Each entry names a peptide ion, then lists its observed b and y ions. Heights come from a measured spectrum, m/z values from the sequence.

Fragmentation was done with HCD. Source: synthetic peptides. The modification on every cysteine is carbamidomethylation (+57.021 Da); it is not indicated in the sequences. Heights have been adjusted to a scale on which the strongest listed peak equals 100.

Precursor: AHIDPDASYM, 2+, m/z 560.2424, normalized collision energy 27
150.058 [84](y1) 209.103 [14](b2) 313.122 [68](y2) 322.187 [13](b3) 325.151 [3](b6++)
360.669 [6](b7++) 400.154 [5](y3) 404.185 [10](b8++) 437.214 [42](b4) 649.294 [19](b6)
683.271 [3](y6) 720.331 [37](b7) 807.363 [100](b8) 970.427 [35](b9)

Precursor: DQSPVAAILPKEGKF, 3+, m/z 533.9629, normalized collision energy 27
166.086 [6](y1) 244.093 [88](b2) 294.181 [1](y2) 331.125 [27](b3) 351.203 [5](y3)
353.200 [8](y6++) 409.742 [4](y7++) 466.284 [3](y8++) 480.245 [2](y4) 501.803 [10](y9++)
527.246 [1](b5) 537.321 [17](y10++) 586.856 [8](y11++) 598.283 [1](b6) 608.340 [2](y5)
635.382 [100](y12++) 669.320 [3](b7) 678.898 [99](y13++) 705.393 [41](y6) 717.901 [1](b14++)
782.404 [2](b8) 818.477 [18](y7) 931.561 [12](y8) 1002.598 [9](y9) 1073.635 [13](y10)
1172.704 [2](y11)

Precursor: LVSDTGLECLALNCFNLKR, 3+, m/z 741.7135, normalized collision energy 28
175.119 [7](y1) 213.160 [29](b2) 300.192 [4](b3) 303.214 [2](y2) 415.219 [2](b4)
416.298 [1](y3) 476.245 [1](y7++) 516.266 [2](b5) 530.341 [2](y4) 532.787 [2](y8++)
568.306 [1](y9++) 677.409 [2](y5) 704.863 [4](y11++) 769.384 [8](y12++) 825.926 [3](y13++)
837.440 [3](y6) 854.437 [16](y14++) 904.961 [16](y15++) 951.483 [8](y7) 962.474 [11](y16++)
1005.990 [100](y17++) 1055.525 [9](y18++) 1064.567 [7](y8) 1135.604 [7](y9) 1248.688 [2](y10)
1408.719 [3](y11) 1537.761 [2](y12)

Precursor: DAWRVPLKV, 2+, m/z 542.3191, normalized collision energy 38
118.086 [5](y1) 187.071 [7](b2) 246.181 [40](y2) 265.130 [8](b4++) 314.664 [9](b5++)
359.265 [2](y3) 363.190 [11](b6++) 373.151 [6](b3) 456.318 [9](y4) 484.806 [1](y8++)
529.252 [85](b4) 555.386 [2](y5) 628.320 [80](b5) 711.488 [8](y6) 725.373 [13](b6)
838.457 [100](b7) 897.567 [13](y7) 966.552 [11](b8)

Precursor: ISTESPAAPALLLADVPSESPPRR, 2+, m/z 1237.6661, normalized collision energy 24
175.119 [10](y1) 525.326 [4](y4) 612.358 [21](y5) 757.373 [8](b8) 775.438 [2](y14++)
859.483 [7](y16++) 895.002 [3](y17++) 925.463 [10](b10) 925.485 [10](y8) 979.047 [9](y19++)
1022.563 [26](y20++) 1024.553 [100](y9) 1038.547 [3](b11) 1137.608 [2](y22++) 1139.580 [3](y10)
1151.631 [4](b12) 1210.617 [2](y11) 1264.715 [3](b13) 1335.752 [2](b14) 1450.779 [40](b15)
1549.847 [3](b16) 1549.870 [3](y14) 1717.960 [3](y16) 1862.975 [4](b19)

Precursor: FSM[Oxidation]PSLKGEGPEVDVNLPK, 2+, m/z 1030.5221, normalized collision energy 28
147.113 [4](y1) 244.166 [100](y2) 357.250 [14](y3) 382.143 [16](b3) 471.293 [17](y4)
570.361 [20](y5) 679.312 [6](b6) 685.388 [12](y6) 745.845 [6](b14++) 784.456 [5](y7)
807.407 [6](b7) 839.954 [41](y16++) 852.401 [4](b16++) 908.943 [10](b17++) 913.472 [5](y17++)
993.471 [13](b9) 1010.552 [5](y9) 1067.573 [21](y10) 1253.637 [41](y12) 1381.732 [9](y13)

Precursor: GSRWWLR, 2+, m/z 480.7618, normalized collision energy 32
145.061 [11](b2) 175.119 [100](y1) 288.203 [16](y2) 301.162 [22](b3) 330.684 [1](y4++)
337.164 [6](b5++) 393.706 [2](b6++) 408.735 [6](y5++) 452.251 [3](y6++) 474.282 [37](y3)
487.241 [9](b4) 660.362 [67](y4) 673.320 [39](b5) 786.405 [49](b6)

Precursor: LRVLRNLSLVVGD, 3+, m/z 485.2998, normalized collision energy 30
134.045 [27](y1) 191.066 [34](y2) 270.192 [1](b2) 290.135 [7](y3) 376.748 [1](b6++)
433.290 [1](b7++) 476.806 [5](b8++) 533.348 [32](b9++) 582.882 [100](b10++) 632.417 [53](b11++)
660.927 [23](b12++) 952.605 [1](b8) 1065.689 [1](b9) 1164.758 [1](b10)

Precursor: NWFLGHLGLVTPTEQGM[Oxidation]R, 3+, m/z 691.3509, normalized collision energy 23
175.119 [1](y1) 301.130 [30](b2) 369.166 [1](y6++) 379.176 [4](y3) 417.692 [94](y7++)
448.198 [11](b3) 463.238 [2](b8++) 468.216 [45](y8++) 507.234 [5](y4) 517.750 [2](y9++)
519.780 [13](b9++) 561.282 [6](b4) 569.314 [19](b10++) 619.838 [37](b11++) 636.277 [6](y5)
659.345 [1](y12++) 668.364 [2](b12++) 718.888 [1](b13++) 727.875 [1](y13++) 737.325 [8](y6)
755.362 [2](b6) 756.385 [8](y14++) 783.409 [1](b14++) 812.927 [12](y15++) 834.377 [100](y7)
868.446 [3](b7) 886.462 [49](y16++) 925.468 [5](b8) 935.425 [30](y8) 979.501 [1](y17++)
1034.494 [4](y9) 1038.552 [22](b9) 1137.620 [19](b10) 1204.599 [2](y11) 1238.668 [18](b11)

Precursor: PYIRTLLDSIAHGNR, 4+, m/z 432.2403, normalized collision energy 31
175.119 [13](y1) 242.125 [48](y4++) 261.123 [9](b2) 277.643 [29](y5++) 346.183 [57](y3)
372.724 [6](b6++) 377.701 [15](y7++) 435.215 [12](y8++) 451.585 [6](y12+++) 483.242 [65](y4)
486.779 [16](b8++) 489.279 [55](y13+++) 530.295 [18](b9++) 543.634 [100](y14+++) 554.279 [58](y5)
744.440 [6](b6) 754.395 [5](y7) 869.422 [6](y8) 1059.583 [12](b9)

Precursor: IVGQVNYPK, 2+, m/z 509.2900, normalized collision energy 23
147.113 [1](y1) 213.160 [30](b2) 244.166 [4](y2) 270.181 [2](b3) 374.703 [1](y6++)
398.240 [2](b4) 403.214 [1](y7++) 407.229 [2](y3) 452.748 [7](y8++) 497.308 [1](b5)
521.272 [4](y4) 611.351 [1](b6) 620.340 [7](y5) 748.399 [3](y6) 774.414 [1](b7)
805.420 [100](y7) 904.489 [13](y8)

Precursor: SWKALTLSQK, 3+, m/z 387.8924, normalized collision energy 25
147.113 [16](y1) 181.605 [2](y3++) 237.129 [1](b4++) 238.147 [10](y4++) 274.119 [21](b2)
275.171 [9](y2) 288.671 [9](y5++) 293.671 [3](b5++) 344.195 [10](b6++) 362.203 [100](y3)
402.214 [5](b3) 444.779 [37](y8++) 473.251 [26](b4) 475.287 [69](y4) 537.819 [15](y9++)
576.335 [42](y5) 586.335 [20](b5) 687.382 [22](b6) 689.419 [6](y6) 760.456 [17](y7)
888.551 [1](y8)

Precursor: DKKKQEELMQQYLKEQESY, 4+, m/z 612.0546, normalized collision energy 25
182.081 [100](y1) 269.113 [52](y2) 398.156 [2](y3) 420.220 [6](b10+++) 443.735 [2](b7++)
462.906 [17](b11+++) 500.277 [7](b8++) 517.261 [5](b12+++) 530.253 [3](y8++) 565.797 [29](b9++)
629.827 [38](b10++) 640.668 [5](b15+++) 683.354 [18](b16+++) 693.856 [57](b11++) 726.368 [71](b17+++)
755.379 [73](b18+++) 775.388 [27](b12++) 783.352 [10](y6) 831.930 [28](b13++) 895.977 [5](b14++)
896.436 [12](y7) 960.498 [4](b15++) 999.547 [2](b8) 1024.528 [2](b16++) 1059.499 [7](y8)
1089.049 [2](b17++)